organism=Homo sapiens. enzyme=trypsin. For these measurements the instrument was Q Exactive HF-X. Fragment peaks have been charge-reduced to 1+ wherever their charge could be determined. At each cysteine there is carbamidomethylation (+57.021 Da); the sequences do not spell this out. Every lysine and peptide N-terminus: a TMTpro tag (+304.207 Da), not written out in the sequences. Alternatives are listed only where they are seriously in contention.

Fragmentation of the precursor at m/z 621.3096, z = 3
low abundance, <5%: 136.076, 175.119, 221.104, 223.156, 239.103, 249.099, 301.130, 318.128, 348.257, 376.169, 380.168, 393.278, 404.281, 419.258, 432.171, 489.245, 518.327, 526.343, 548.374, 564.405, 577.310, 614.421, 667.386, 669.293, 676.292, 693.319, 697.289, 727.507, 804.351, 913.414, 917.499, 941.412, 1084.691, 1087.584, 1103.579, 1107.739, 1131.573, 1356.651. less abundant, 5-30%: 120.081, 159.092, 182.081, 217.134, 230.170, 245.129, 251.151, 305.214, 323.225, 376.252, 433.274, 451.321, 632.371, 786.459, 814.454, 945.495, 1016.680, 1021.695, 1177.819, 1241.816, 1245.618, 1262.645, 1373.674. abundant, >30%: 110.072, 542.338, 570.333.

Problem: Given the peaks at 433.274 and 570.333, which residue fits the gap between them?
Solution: It works out to 137.059, which fits histidine (H) (residue mass 137.059).

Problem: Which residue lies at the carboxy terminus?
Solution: Y, tyrosine.

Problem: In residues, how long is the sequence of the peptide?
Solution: Residue count: 13.

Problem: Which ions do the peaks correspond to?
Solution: {"110.072": "imm. H", "120.081": "imm. F", "136.076": "imm. Y", "159.092": "imm. W", "182.081": "y(1)", "223.156": "internal HL-CO", "239.103": "y(2)", "245.129": "y(4)++", "251.151": "internal HL", "301.130": "internal WN", "305.214": "tag ion", "318.128": "internal MW", "348.257": "a(1)", "376.169": "internal PFM", "376.252": "b(1)", "380.168": "internal NQH", "432.171": "internal MWN", "433.274": "b(2)", "489.245": "y(4)", "542.338": "a(3)", "570.333": "b(3)", "667.386": "b(4)", "676.292": "internal PFMWN", "786.459": "a(5)", "804.351": "internal PFMWNQ", "814.454": "b(5)", "917.499": "a(6)", "945.495": "b(6)", "1103.579": "a(7)", "1131.573": "b(7)", "1245.618": "b(8)", "1356.651": "b(9)-NH3", "1373.674": "b(9)"}

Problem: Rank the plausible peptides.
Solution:
#1 AGHPFMWNQHLGY | near certain, 99%

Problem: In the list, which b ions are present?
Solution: b1, b2, b3, b4, b5, b6, b7, b8 and b9.